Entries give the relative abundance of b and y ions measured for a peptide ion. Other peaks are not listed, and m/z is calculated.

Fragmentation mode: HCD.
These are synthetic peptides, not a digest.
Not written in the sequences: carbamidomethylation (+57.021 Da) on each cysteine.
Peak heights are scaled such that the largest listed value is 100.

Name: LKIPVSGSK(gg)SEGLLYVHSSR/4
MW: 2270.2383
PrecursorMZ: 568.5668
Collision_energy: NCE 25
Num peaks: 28
242.186 29 b2
243.625 2 y4^2
349.183 5 y3
355.270 20 b3
374.690 3 y6^2
431.233 4 y7^2
486.242 11 y4
497.263 3 y12^3
512.811 5 b9^2
516.285 7 y9^2
526.274 5 y13^3
545.281 6 y14^3
551.392 4 b5
574.292 8 y15^3
580.807 7 y10^2
585.310 8 y5
607.315 5 y16^3
624.323 21 y11^2
639.666 100 y17^3
677.360 60 y18^3
705.901 3 b13^2
720.059 7 y19^3
748.374 8 y6
762.443 4 b14^2
843.975 4 b15^2
860.934 14 y15^2
861.458 13 y7
910.469 5 y16^2

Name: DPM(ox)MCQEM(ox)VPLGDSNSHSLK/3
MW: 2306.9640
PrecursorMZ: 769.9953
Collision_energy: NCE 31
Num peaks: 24
147.113 7 y1
213.087 9 b2
260.197 2 y2
347.229 6 y3
386.701 3 y7^2
444.215 1 y8^2
472.725 8 y9^2
484.288 5 y4
491.163 16 b4
529.267 6 y10^2
571.320 6 y5
577.794 91 y11^2
627.328 6 y12^2
651.194 9 b5
685.363 4 y6
772.395 16 y7
779.252 19 b6
887.422 10 y8
908.295 33 b7
944.443 64 y9
1055.330 35 b8
1057.527 22 y10
1154.580 100 y11
1253.648 4 y12

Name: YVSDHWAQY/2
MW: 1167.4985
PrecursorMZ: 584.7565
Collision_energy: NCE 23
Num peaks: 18
182.081 62 y1
263.139 57 b2
310.140 20 y2
350.171 2 b3
381.177 3 y3
430.190 6 b7^2
453.691 1 y7^2
494.220 41 b8^2
503.225 1 y8^2
567.256 7 y4
602.257 6 b5
704.315 3 y5
788.336 11 b6
819.342 3 y6
859.373 53 b7
906.374 100 y7
987.432 76 b8
1005.442 9 y8

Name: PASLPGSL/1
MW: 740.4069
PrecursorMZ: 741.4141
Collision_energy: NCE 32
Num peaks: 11
132.102 1 y1
169.097 12 b2
219.134 7 y2
256.129 50 b3
276.155 4 y3
369.213 16 b4
373.208 100 y4
466.266 3 b5
486.292 8 y5
610.320 3 b7
644.361 2 y7

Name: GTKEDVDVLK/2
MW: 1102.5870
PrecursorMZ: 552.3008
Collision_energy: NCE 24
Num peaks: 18
147.113 33 y1
159.076 9 b2
260.197 16 y2
287.171 7 b3
359.265 31 y3
416.214 13 b4
473.266 100 y8^2
474.292 6 y4
523.790 15 y9^2
531.241 16 b5
573.361 19 y5
630.309 5 b6
688.388 26 y6
745.336 32 b7
817.430 79 y7
844.405 29 b8
945.525 21 y8
957.489 31 b9

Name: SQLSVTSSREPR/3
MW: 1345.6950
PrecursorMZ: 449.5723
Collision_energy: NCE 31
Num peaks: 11
175.119 5 y1
216.098 37 b2
272.172 53 y2
329.182 2 b3
366.193 2 y6^2
416.717 9 y7^2
466.251 8 y8^2
509.767 57 y9^2
557.315 6 y4
566.309 100 y10^2
630.339 2 y11^2

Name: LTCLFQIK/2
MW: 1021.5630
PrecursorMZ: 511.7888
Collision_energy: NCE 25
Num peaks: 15
147.113 9 y1
215.139 50 b2
260.197 8 y2
375.170 10 b3
388.255 8 y3
404.723 43 y6^2
455.247 35 y7^2
488.254 3 b4
535.324 32 y4
635.322 1 b5
648.408 32 y5
763.381 3 b6
808.439 100 y6
876.465 1 b7
909.486 29 y7

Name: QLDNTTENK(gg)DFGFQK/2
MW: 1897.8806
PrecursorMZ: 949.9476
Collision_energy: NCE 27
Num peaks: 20
147.113 25 y1
242.150 24 b2
275.171 30 y2
422.240 27 y3
471.220 13 b4
479.261 64 y4
572.267 20 b5
626.330 100 y5
714.841 14 y11^2
741.357 54 y6
771.863 22 y12^2
829.376 14 y13^2
885.918 18 y14^2
983.495 34 y7
1097.537 69 y8
1226.580 75 y9
1273.566 14 b10
1327.628 67 y10
1428.675 22 y11
1657.745 32 y13

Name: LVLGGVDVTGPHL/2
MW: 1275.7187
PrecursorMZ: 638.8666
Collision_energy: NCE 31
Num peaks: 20
132.102 1 y1
213.160 100 b2
269.161 5 y2
326.244 7 b3
366.214 11 y3
383.265 3 b4
423.235 21 y4
440.287 3 b5
476.248 2 y10^2
524.283 26 y5
532.790 17 y11^2
539.355 1 b6
582.325 1 y12^2
623.351 15 y6
738.378 36 y7
837.446 8 y8
894.468 22 y9
951.489 81 y10
1064.573 77 y11
1163.642 2 y12

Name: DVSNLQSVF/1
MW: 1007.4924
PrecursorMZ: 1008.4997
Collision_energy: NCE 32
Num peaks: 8
166.086 12 y1
215.103 46 b2
302.135 19 b3
416.178 44 b4
480.245 8 y4
529.262 100 b5
657.320 6 b6
744.352 8 b7

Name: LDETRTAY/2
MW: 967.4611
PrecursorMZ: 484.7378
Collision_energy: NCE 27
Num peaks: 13
182.081 19 y1
229.118 26 b2
253.118 3 y2
358.161 3 b3
358.682 1 b6^2
394.201 1 b7^2
510.267 6 y4
611.315 28 y5
615.310 4 b5
716.357 5 b6
740.357 84 y6
787.394 21 b7
855.384 100 y7

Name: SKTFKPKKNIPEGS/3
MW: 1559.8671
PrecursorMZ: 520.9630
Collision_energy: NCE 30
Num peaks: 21
106.050 15 y1
163.071 17 y2
216.134 29 b2
292.114 2 y3
317.182 4 b3
389.167 28 y4
464.250 3 b4
502.251 1 y5
530.319 3 b9^2
549.319 6 y10^2
586.861 28 b10^2
592.345 13 b5
622.854 10 y11^2
635.388 5 b11^2
673.377 100 y12^2
699.909 24 b12^2
728.420 14 b13^2
737.425 4 y13^2
744.389 2 y7
969.536 10 y9
1172.715 2 b10